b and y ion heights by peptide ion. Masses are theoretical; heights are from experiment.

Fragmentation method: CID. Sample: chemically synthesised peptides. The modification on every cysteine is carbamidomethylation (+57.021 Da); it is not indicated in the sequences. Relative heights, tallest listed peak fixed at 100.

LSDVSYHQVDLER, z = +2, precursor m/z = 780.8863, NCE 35
304.162 4 [y2]
316.150 9 [b3]
415.219 4 [b4]
417.246 44 [y3]
448.733 17 [y7++]
502.251 3 [b5]
515.254 2 [b9++]
530.265 13 [y8++]
532.273 26 [y4]
573.781 26 [y9++]
623.315 63 [y10++]
629.309 3 [b11++]
631.341 32 [y5]
665.314 6 [b6]
680.828 47 [y11++]
724.344 20 [y12++]
759.400 56 [y6]
802.373 17 [b7]
896.458 100 [y7]
930.432 20 [b8]
1029.500 18 [b9]
1059.522 42 [y8]
1144.527 42 [b10]
1146.554 64 [y9]
1245.622 3 [y10]
1257.611 5 [b11]
1360.649 3 [y11]
1386.654 13 [b12]

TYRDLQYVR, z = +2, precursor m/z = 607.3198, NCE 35
175.119 12 [y1]
265.118 4 [b2]
274.187 6 [y2]
389.198 1 [b6++]
421.219 14 [b3]
437.251 18 [y3]
470.730 4 [b7++]
475.264 9 [y7++]
520.264 4 [b8++]
536.246 72 [b4]
556.796 11 [y8++]
565.309 17 [y4]
649.330 7 [b5]
678.393 100 [y5]
777.389 31 [b6]
793.420 52 [y6]
940.452 33 [b7]
949.521 1 [y7]
1039.521 56 [b8]

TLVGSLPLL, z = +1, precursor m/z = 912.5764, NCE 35
342.239 37 [y3]
455.323 10 [y4]
458.261 5 [b5]
571.345 100 [b6]
599.376 18 [y6]
668.398 21 [b7]
698.445 17 [y7]
781.482 96 [b8]

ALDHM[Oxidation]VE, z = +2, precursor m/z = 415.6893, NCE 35
148.060 34 [y1]
185.128 17 [b2]
247.129 3 [y2]
300.155 2 [b3]
342.163 14 [b6++]
380.171 7 [y6++]
394.164 4 [y3]
437.214 1 [b4]
531.223 3 [y4]
584.250 6 [b5]
646.250 59 [y5]
683.318 100 [b6]
759.334 2 [y6]

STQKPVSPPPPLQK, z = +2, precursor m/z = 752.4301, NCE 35
317.146 2 [b3]
445.241 4 [b4]
485.308 3 [y4]
530.313 1 [y10++]
542.293 2 [b5]
582.361 7 [y5]
594.361 9 [y11++]
641.362 8 [b6]
658.390 1 [y12++]
679.414 9 [y6]
708.914 8 [y13++]
728.394 21 [b7]
776.466 40 [y7]
825.446 2 [b8]
863.499 16 [y8]
922.499 2 [b9]
962.567 3 [y9]
1019.552 2 [b10]
1059.620 100 [y10]
1187.715 3 [y11]
1229.689 3 [b12]
1357.747 2 [b13]

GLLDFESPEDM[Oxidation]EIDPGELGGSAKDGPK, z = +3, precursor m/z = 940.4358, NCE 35
284.197 1 [b3]
301.187 2 [y3]
399.224 2 [b4]
408.714 1 [y9++]
465.256 1 [y10++]
529.777 1 [y11++]
544.309 1 [y5]
546.292 4 [b5]
558.288 2 [y12++]
606.815 20 [y13++]
615.346 1 [y6]
664.328 7 [y14++]
675.335 10 [b6]
702.378 1 [y7]
720.870 3 [y15++]
759.400 3 [y8]
762.367 12 [b7]
785.391 5 [y16++]
816.421 5 [y9]
858.909 7 [y17++]
859.420 7 [b8]
916.423 10 [y18++]
929.505 7 [y10]
980.944 3 [y19++]
988.462 3 [b9]
1029.470 85 [y20++]
1058.548 3 [y11]
1072.986 100 [y21++]
1103.489 3 [b10]
1115.569 2 [y12]
1137.508 17 [y22++]
1202.547 4 [b23++]
1211.042 12 [y23++]
1212.622 18 [y13]
1250.525 3 [b11]
1260.060 4 [b24++]
1268.555 27 [y24++]
1288.571 3 [b25++]
1325.097 6 [y25++]
1327.649 1 [y14]
1337.097 4 [b26++]
1492.651 2 [b13]
1607.678 5 [b14]

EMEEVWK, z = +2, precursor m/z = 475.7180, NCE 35
147.113 13 [y1]
261.090 2 [b2]
333.192 100 [y2]
345.676 7 [y5++]
390.133 2 [b3]
411.197 1 [y6++]
432.261 56 [y3]
561.303 32 [y4]
690.346 20 [y5]
804.323 2 [b6]

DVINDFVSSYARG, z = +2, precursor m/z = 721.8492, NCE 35
215.103 5 [b2]
232.140 6 [y2]
303.178 8 [y3]
328.187 9 [b3]
442.230 5 [b4]
443.725 2 [y8++]
466.241 18 [y4]
501.238 12 [y9++]
553.273 25 [y5]
557.257 13 [b5]
558.259 7 [y10++]
614.801 49 [y11++]
640.305 100 [y6]
664.336 11 [y12++]
684.333 64 [b12++]
704.325 61 [b6]
739.373 31 [y7]
803.393 41 [b7]
886.442 25 [y8]
890.425 15 [b8]
977.457 8 [b9]
1001.469 17 [y9]
1115.512 34 [y10]
1140.521 5 [b10]
1211.558 9 [b11]
1228.596 7 [y11]

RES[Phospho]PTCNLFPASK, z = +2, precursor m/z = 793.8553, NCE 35
234.145 2 [y2]
286.151 15 [b2]
305.182 2 [y3]
402.235 100 [y4]
453.149 4 [b3]
463.165 1 [b7++]
519.707 6 [b8++]
549.303 26 [y5]
550.202 5 [b4]
567.784 2 [y10++]
593.242 3 [b9++]
641.768 3 [b10++]
651.250 3 [b5]
662.387 6 [y6]
677.286 6 [b11++]
715.805 6 [y12++]
720.802 6 [b12++]
776.430 45 [y7]
811.280 3 [b6]
925.323 7 [b7]
936.461 6 [y8]
1037.508 1 [y9]
1038.407 26 [b8]
1134.561 81 [y10]
1185.476 95 [b9]
1301.560 8 [y11]
1353.566 10 [b11]
1440.598 4 [b12]

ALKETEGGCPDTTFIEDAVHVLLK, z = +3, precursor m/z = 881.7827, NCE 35
260.197 3 [y2]
313.223 6 [b3]
336.682 1 [b6++]
354.742 3 [y6++]
373.281 14 [y3]
390.261 3 [y7++]
442.266 15 [b4]
447.774 3 [y8++]
472.349 11 [y4]
473.719 7 [b9++]
512.295 6 [y9++]
522.245 7 [b10++]
543.314 11 [b5]
568.837 10 [y10++]
579.758 4 [b11++]
609.408 31 [y5]
630.282 6 [b12++]
642.372 17 [y11++]
672.356 29 [b6]
680.806 7 [b13++]
692.895 10 [y12++]
708.477 19 [y6]
729.378 14 [b7]
743.419 15 [y13++]
754.340 15 [b14++]
779.514 28 [y7]
786.399 11 [b8]
800.933 15 [y14++]
810.882 18 [b15++]
849.459 72 [y15++]
894.541 29 [y8]
929.474 22 [y16++]
932.917 7 [b17++]
946.430 35 [b9]
957.985 15 [y17++]
968.436 10 [b18++]
986.496 100 [y18++]
1017.970 8 [b19++]
1023.583 76 [y9]
1043.483 8 [b10]
1051.017 14 [y19++]
1086.499 28 [b20++]
1101.541 85 [y20++]
1136.034 14 [b21++]
1136.667 86 [y10]
1158.510 19 [b11]
1166.062 18 [y21++]
1192.576 35 [b22++]
1230.110 6 [y22++]
1249.118 7 [b23++]
1259.557 8 [b12]
1283.736 19 [y11]
1286.652 3 [y23++]
1360.605 7 [b13]
1384.783 7 [y12]
1485.831 4 [y13]
1507.673 6 [b14]
1600.858 1 [y14]
1620.757 3 [b15]
1697.911 4 [y15]

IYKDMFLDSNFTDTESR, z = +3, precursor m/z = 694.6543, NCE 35
260.642 2 [b4++]
262.151 14 [y2]
277.155 7 [b2]
304.138 2 [y5++]
354.662 5 [y6++]
391.194 5 [y3]
399.696 4 [b6++]
405.250 2 [b3]
428.196 9 [y7++]
456.238 5 [b7++]
485.217 5 [y8++]
492.241 21 [y4]
513.752 11 [b8++]
520.277 11 [b4]
528.733 12 [y9++]
557.268 9 [b9++]
586.247 11 [y10++]
607.268 52 [y5]
614.289 12 [b10++]
642.789 17 [y11++]
651.317 19 [b5]
687.824 12 [b11++]
708.316 100 [y6]
716.323 11 [y12++]
738.347 13 [b12++]
781.843 3 [y13++]
795.861 11 [b13++]
798.385 17 [b6]
839.357 3 [y14++]
846.385 2 [b14++]
855.384 34 [y7]
903.404 24 [y15++]
910.906 10 [b15++]
911.470 36 [b7]
954.422 8 [b16++]
969.427 9 [y8]
984.936 2 [y16++]
1026.496 15 [b8]
1056.459 10 [y9]
1113.529 6 [b9]
1171.486 9 [y10]
1227.571 2 [b10]
1374.640 2 [b11]

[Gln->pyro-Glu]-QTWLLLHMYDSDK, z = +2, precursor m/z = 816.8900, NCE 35
262.140 2 [y2]
349.172 19 [y3]
399.166 29 [b3]
448.184 4 [y7++]
464.199 7 [y4]
504.726 2 [y8++]
512.250 62 [b4]
561.268 4 [y9++]
617.810 9 [y10++]
625.334 33 [b5]
627.262 19 [y5]
710.850 7 [y11++]
738.419 7 [b6]
758.303 41 [y6]
875.477 17 [b7]
895.361 100 [y7]
1006.518 12 [b8]
1008.445 77 [y8]
1121.530 37 [y9]
1169.581 9 [b9]
1234.614 4 [y10]
1284.608 30 [b10]
1371.640 2 [b11]
1486.667 11 [b12]

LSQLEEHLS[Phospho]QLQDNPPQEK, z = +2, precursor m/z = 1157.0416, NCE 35
501.267 16 [y4]
571.309 1 [b5]
598.320 100 [y5]
682.298 1 [y11++]
700.351 4 [b6]
712.362 72 [y6]
738.840 1 [y12++]
801.364 1 [b13++]
807.370 1 [y13++]
827.389 25 [y7]
837.410 17 [b7]
858.385 2 [b14++]
871.891 2 [y14++]
906.912 3 [b15++]
936.412 5 [y15++]
950.494 30 [b8]
955.448 12 [y8]
992.954 8 [y16++]
1019.468 22 [b17++]
1056.984 7 [y17++]
1068.532 21 [y9]
1083.989 15 [b18++]
1117.493 13 [b9]
1196.591 8 [y10]
1245.551 3 [b10]
1358.635 12 [b11]
1363.589 10 [y11]
1476.673 4 [y12]
1486.694 21 [b12]
1601.721 51 [b13]
1613.732 6 [y13]
1715.764 68 [b14]
1742.775 2 [y14]
1812.816 4 [b15]
1909.869 2 [b16]

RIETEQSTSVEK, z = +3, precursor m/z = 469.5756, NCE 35
315.166 33 [b5++]
325.671 13 [y6++]
379.196 60 [b6++]
389.701 100 [y7++]
399.235 27 [b3]
422.712 40 [b7++]
454.222 7 [y8++]
462.256 20 [y4]
500.283 27 [b4]
563.304 40 [y5]
629.325 87 [b5]
630.807 47 [b11++]
650.336 100 [y6]
757.384 7 [b6]
778.394 40 [y7]